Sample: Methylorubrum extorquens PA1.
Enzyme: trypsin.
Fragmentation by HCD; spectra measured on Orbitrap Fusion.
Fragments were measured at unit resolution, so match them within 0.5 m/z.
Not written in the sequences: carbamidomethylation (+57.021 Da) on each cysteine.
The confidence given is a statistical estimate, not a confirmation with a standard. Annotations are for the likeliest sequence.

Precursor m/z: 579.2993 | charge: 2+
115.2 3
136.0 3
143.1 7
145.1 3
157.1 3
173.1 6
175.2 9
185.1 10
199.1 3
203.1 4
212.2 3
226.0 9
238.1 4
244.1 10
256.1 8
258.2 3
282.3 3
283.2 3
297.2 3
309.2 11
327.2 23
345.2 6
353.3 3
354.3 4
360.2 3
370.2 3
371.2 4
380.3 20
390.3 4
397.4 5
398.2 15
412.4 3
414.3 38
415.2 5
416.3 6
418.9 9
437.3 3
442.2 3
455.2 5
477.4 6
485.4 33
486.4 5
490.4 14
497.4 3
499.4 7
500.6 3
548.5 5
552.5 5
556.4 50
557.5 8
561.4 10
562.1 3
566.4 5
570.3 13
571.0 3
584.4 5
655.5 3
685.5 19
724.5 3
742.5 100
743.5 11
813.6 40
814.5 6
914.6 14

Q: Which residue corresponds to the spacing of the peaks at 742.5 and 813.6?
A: A gap of 71.1 fits alanine (A), residue mass 71.0.

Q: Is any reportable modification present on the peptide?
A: The answer is no.

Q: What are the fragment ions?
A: 115.2 -> a2; 143.1 -> b2; 157.1 -> y1-H2O; 175.2 -> y1; 226.0 -> b3-H2O; 244.1 -> b3; 327.2 -> b4-H2O; 345.2 -> b4; 397.4 -> y4-NH3; 398.2 -> b5-H2O; 414.3 -> y4; 415.2 -> y4 M+1; 416.3 -> b5; 455.2 -> b6-H2O; 485.4 -> y5; 486.4 -> y5 M+1; 556.4 -> y6; 557.5 -> y6 M+1; 570.3 -> precursor-H2O++; 584.4 -> b7-H2O; 655.5 -> b8-H2O; 685.5 -> y7; 724.5 -> y8-H2O; 742.5 -> y8; 743.5 -> y8 M+1; 813.6 -> y9; 814.5 -> y9 M+1; 914.6 -> y10

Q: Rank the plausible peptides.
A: {"AATTAGEAAPAAR": "99%"}